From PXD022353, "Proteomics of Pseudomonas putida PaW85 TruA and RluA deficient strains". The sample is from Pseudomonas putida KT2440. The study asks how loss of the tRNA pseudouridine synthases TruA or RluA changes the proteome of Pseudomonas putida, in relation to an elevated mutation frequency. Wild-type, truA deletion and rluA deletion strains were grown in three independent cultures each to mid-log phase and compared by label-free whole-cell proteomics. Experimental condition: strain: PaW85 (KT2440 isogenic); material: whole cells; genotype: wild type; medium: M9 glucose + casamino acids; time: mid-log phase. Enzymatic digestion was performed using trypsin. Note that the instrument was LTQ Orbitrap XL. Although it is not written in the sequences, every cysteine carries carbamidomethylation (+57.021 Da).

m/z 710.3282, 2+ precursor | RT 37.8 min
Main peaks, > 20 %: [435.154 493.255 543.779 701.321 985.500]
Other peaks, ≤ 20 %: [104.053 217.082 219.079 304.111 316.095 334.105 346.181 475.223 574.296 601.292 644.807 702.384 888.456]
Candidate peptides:
* MSDTPGEKVEGNR (0.99)
PTMs: none | Chemical formula: C56H94N18O23S | Calculated mass: 1418.6460 Da | Protein's organism: Pseudomonas putida | Observed mass: 1418.642 Da
Annotation:
| m/z | ion |
|---|---|
| 104.053 | immonium M |
| 217.082 | internal-DT |
| 219.079 | b2 |
| 304.111 | internal-SDT |
| 316.095 | b3-H2O |
| 334.105 | b3 |
| 346.181 | y3 |
| 435.154 | b4 |
| 475.223 | y4 |
| 493.255 | y9 2+ |
| 543.779 | y10 2+ |
| 574.296 | y5 |
| 601.292 | y11 2+ |
| 644.807 | y12 2+ |
| 701.321 | precursor-H2O 2+ |
| 702.384 | y6 |
| 888.456 | y8 |
| 985.500 | y9 |